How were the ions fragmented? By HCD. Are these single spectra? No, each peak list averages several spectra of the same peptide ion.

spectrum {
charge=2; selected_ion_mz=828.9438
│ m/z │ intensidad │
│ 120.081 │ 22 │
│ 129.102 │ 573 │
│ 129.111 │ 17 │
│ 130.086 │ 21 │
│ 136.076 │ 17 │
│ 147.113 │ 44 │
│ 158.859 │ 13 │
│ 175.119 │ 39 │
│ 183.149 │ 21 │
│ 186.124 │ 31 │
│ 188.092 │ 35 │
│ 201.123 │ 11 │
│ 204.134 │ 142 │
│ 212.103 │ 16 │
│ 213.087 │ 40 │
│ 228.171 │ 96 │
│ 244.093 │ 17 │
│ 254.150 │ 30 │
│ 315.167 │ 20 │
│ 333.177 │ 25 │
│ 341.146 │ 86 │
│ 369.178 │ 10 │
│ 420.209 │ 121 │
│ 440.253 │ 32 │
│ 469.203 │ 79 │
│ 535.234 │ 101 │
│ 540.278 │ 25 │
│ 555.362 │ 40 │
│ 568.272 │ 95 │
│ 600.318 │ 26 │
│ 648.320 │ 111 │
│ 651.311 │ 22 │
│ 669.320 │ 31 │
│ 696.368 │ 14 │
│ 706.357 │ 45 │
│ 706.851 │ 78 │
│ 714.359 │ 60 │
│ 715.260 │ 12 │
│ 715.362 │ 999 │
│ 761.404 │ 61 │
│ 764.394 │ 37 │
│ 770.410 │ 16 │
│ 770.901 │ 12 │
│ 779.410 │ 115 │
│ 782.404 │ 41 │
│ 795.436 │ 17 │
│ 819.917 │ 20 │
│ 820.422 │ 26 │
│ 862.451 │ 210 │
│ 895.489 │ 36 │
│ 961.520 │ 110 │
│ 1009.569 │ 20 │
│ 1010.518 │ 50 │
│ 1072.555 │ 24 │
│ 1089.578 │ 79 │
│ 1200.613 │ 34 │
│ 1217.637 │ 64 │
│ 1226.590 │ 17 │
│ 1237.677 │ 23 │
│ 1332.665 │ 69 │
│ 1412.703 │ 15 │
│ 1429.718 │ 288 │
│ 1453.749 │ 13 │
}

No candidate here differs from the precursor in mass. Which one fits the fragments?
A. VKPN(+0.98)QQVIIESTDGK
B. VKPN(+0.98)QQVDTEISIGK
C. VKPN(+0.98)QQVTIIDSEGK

Selected: C, VKPN(+0.98)QQVTIIDSEGK. Count of matched b and y ions: 17 for A, 15 for B and 22 for C.

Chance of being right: 99%
Annotated peaks:
147.113,y1+
204.134,y2+
333.177,y3+
420.209,y4+
535.234,y5+
648.320,y6+
761.404,y7+
862.451,y8+
961.520,y9+
1089.578,y10+
1217.637,y11+
1332.665,y12+
1429.718,y13+
715.362,y13++
779.410,y14++
228.171,b2+
440.253,b4+
696.368,b6+
795.436,b7+
1009.569,b9+
1237.677,b11+
1453.749,b13+
129.102,y1-H2O+
130.086,y1-NH3+
186.124,y2-H2O+
315.167,y3-H2O+
1072.555,y10-NH3+
1200.613,y11-NH3+
600.318,y11-H2O++
706.357,y13-H2O++
706.851,y13-NH3++
770.410,y14-H2O++
770.901,y14-NH3++
201.123,int(VT)
213.087,int(PN(+0.98))
244.093,int(N(+0.98)Q)
341.146,int(PN(+0.98)Q)
469.203,int(PN(+0.98)QQ)
568.272,int(PN(+0.98)QQV)
669.320,int(PN(+0.98)QQVT)